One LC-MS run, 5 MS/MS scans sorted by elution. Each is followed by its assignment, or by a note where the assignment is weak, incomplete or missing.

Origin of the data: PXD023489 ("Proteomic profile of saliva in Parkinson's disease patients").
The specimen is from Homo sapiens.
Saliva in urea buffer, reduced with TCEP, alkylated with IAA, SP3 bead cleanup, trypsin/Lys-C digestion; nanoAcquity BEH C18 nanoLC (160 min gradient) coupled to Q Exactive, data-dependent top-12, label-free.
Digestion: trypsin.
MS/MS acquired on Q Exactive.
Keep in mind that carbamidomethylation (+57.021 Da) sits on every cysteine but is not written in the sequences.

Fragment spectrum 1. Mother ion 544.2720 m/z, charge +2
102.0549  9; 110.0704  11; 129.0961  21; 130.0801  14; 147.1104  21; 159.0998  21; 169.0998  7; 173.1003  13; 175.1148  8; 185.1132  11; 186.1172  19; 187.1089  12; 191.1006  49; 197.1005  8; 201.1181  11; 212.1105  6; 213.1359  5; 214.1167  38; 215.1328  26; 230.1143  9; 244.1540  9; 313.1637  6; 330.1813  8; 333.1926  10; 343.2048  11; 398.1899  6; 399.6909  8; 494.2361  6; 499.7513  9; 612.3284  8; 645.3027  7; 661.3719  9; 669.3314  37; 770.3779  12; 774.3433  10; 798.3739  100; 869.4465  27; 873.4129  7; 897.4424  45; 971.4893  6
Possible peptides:
1) SVRPNDEVTA - 99%
Peak identities: 191.1006 -> y2; 187.1089 -> b2; 343.2048 -> b3; 669.3314 -> b6; 798.3739 -> b7; 399.6909 -> b7++; 897.4424 -> b8; 499.7513 -> b9++; 169.0998 -> b2-H2O; 770.3779 -> a7; 869.4465 -> a8; 102.0549 -> imm. E

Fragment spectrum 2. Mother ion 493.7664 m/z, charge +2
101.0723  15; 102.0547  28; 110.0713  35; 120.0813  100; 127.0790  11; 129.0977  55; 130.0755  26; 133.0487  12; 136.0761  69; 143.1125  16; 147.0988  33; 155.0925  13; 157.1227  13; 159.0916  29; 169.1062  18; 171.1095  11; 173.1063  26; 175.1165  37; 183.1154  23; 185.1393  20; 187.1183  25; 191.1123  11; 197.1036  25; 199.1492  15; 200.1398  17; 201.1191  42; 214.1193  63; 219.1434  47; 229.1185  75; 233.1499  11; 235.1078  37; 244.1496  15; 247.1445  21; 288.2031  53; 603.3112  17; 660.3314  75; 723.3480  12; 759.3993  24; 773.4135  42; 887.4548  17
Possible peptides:
1) VNIGAEDLR - 99%
Peak identities: 175.1165 -> y1; 288.2031 -> y2; 603.3112 -> y5; 660.3314 -> y6; 773.4135 -> y7; 887.4548 -> y8; 214.1193 -> b2; 102.0547 -> imm. E

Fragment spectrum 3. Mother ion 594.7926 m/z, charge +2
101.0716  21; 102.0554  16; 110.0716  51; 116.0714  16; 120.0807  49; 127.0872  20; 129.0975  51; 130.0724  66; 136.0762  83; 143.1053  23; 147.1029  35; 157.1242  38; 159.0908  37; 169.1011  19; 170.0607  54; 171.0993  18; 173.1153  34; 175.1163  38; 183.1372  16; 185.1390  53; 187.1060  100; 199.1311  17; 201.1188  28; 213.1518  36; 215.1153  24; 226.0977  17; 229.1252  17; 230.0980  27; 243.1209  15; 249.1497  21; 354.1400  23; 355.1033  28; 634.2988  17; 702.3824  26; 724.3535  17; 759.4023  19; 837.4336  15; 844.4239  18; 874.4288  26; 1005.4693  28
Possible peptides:
1) STYLFEATEK - 55%
Peak identities: 724.3535 -> y6; 837.4336 -> y7; 102.0554 -> imm. E; 120.0807 -> imm. F; 136.0762 -> imm. Y

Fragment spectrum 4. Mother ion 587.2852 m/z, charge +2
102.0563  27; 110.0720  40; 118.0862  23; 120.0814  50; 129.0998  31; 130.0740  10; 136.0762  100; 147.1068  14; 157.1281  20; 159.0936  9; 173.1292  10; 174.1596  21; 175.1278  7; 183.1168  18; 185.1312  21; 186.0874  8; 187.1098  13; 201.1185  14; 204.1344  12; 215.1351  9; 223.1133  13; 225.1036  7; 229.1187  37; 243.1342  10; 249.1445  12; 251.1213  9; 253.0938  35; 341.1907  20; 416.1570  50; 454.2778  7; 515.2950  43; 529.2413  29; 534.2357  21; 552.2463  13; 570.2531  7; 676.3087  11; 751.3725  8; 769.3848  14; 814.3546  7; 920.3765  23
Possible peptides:
1) ALEEANADLEV - 65%
Peak identities: 118.0862 -> y1; 185.1312 -> b2; 814.3546 -> b8; 229.1187 -> y2-H2O; 102.0563 -> imm. E

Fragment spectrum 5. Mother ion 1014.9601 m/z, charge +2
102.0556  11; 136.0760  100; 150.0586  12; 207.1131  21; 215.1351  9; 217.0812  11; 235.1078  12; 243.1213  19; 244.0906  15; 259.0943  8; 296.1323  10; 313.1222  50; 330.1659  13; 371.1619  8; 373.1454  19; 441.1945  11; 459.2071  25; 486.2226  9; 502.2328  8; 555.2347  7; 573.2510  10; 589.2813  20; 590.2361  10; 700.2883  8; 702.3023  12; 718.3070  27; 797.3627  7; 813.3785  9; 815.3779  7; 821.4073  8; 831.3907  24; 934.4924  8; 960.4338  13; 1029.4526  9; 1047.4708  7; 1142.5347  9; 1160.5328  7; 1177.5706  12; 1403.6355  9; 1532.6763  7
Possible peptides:
1) TDLEMQIESLNEELAYM - 99%
Peak identities: 150.0586 -> y1; 313.1222 -> y2; 217.0812 -> b2; 330.1659 -> b3; 459.2071 -> b4; 718.3070 -> b6; 831.3907 -> b7; 960.4338 -> b8; 1047.4708 -> b9; 1403.6355 -> b12; 1532.6763 -> b13; 441.1945 -> b4-H2O; 700.2883 -> b6-H2O; 813.3785 -> b7-H2O; 1029.4526 -> b9-H2O; 1142.5347 -> b10-H2O; 207.1131 -> internal AY-CO; 235.1078 -> internal AY; 244.0906 -> internal NE; 259.0943 -> internal EE; 486.2226 -> internal LNEE; 502.2328 -> internal LEMQ; 102.0556 -> imm. E; 136.0760 -> imm. Y